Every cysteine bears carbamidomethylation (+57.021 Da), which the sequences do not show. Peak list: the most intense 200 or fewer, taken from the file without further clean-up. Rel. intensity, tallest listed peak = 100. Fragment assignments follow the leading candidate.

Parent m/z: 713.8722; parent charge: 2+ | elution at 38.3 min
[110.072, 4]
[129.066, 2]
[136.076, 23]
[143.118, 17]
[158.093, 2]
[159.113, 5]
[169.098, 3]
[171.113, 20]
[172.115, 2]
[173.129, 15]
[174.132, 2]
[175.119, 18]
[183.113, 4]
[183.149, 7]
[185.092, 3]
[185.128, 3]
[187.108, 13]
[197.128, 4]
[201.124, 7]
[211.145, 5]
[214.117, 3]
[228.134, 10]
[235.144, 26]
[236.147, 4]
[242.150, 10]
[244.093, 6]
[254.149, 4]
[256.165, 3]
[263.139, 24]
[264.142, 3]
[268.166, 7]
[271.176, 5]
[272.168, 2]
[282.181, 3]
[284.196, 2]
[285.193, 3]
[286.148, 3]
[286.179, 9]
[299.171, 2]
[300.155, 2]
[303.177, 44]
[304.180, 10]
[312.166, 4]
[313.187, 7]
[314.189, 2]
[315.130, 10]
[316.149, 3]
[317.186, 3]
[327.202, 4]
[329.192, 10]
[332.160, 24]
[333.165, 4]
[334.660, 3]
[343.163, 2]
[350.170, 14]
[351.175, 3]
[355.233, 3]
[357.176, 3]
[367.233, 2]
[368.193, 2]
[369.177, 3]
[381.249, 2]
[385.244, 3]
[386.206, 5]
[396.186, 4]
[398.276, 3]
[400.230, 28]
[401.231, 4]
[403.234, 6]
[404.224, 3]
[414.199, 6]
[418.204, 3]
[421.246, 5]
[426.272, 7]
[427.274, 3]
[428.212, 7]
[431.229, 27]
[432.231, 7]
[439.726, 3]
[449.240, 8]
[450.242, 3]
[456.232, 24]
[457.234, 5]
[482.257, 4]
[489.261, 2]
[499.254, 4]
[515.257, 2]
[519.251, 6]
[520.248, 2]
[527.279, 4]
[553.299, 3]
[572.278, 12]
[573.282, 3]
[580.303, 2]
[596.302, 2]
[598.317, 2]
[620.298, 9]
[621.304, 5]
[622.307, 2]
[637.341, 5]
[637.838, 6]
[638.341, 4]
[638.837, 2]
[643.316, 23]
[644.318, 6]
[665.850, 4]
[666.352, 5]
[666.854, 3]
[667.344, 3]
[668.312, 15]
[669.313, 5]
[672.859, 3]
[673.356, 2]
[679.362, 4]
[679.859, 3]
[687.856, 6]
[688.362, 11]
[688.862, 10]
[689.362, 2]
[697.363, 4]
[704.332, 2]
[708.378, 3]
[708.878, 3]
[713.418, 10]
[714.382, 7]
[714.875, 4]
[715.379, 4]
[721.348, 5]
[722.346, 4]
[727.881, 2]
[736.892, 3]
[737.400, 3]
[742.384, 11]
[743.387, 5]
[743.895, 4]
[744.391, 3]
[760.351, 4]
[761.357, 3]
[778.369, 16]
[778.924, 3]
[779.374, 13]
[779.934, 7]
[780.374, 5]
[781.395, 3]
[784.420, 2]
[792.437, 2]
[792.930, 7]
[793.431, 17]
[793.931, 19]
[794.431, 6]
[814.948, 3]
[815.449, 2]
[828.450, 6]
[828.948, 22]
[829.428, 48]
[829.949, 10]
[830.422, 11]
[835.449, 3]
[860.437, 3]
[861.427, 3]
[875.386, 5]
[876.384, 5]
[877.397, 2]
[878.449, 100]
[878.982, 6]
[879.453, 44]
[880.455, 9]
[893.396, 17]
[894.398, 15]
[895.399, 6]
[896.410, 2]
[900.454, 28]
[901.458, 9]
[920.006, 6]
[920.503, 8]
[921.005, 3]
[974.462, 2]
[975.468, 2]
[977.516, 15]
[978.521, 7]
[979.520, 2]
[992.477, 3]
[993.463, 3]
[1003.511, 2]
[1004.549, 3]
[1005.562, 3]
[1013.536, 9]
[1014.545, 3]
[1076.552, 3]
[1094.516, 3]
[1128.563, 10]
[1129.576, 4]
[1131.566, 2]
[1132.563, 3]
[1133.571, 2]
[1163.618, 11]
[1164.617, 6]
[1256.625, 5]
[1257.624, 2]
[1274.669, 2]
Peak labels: 175.119 (y(1)+ +R), 329.192 (y(3)+ +PG), 400.230 (y(4)+ +A), 515.257 (y(5)+ +D), 572.278 (y(6)+ +G), 643.316 (y(7)+ +A), 742.384 (y(8)+ +V), 900.454 (y(10)+ +AS), 1013.536 (y(11)+ +L), 1128.563 (y(12)+ +D), 1256.625 (y(14)+ +GA), 171.113 (b(2)+ +VA), 228.134 (b(3)+ +G), 299.171 (b(4)+ +A), 414.199 (b(5)+ +D), 527.279 (b(6)+ +L), 598.317 (b(7)+ +A), 784.420 (b(9)+ +SV), 158.093 (y(1)-NH3+), 312.166 (y(3)-NH3+), 620.298 (y(14)-NH3++), 396.186 (b(5)-H2O+), 667.344 (b(8)-H2O+), 143.118 (a(2)+), 271.176 (a(4)+), 386.206 (a(5)+), 244.093 (int GAD), 300.155 (int ADL), 315.130 (int AGAD), 343.163 (int VAGD), 357.176 (int GADL), 172.115 (b(2)+ iso1), 401.231 (y(4)+ iso1), 573.282 (y(6)+ iso1), 644.318 (y(7)+ iso1), 743.387 (y(8)+ iso1), 744.391 (y(8)+ iso2), 901.458 (y(10)+ iso1), 1014.545 (y(11)+ iso1), 1129.576 (y(12)+ iso1), 1257.624 (y(14)+ iso1)
What it could be:
  VAGADLASVAGDAPGR (0.90)
Modified residues: none | Elemental formula: C59H99N19O22 | Theoretical neutral mass: 1425.7212 Da | Error: +6.1 ppm | Cleavages seen: 13 of 15 | From protein: Uncharacterized protein (FRAAL0044, Q0RUL2) | Residues: 217-232 | Taxon: Frankia alni

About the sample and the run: Sample species: Frankia alni ACN14a. Sample conditions: strain: ACN14a. Digestion protease: trypsin. Measurements were performed with Q Exactive as the instrument.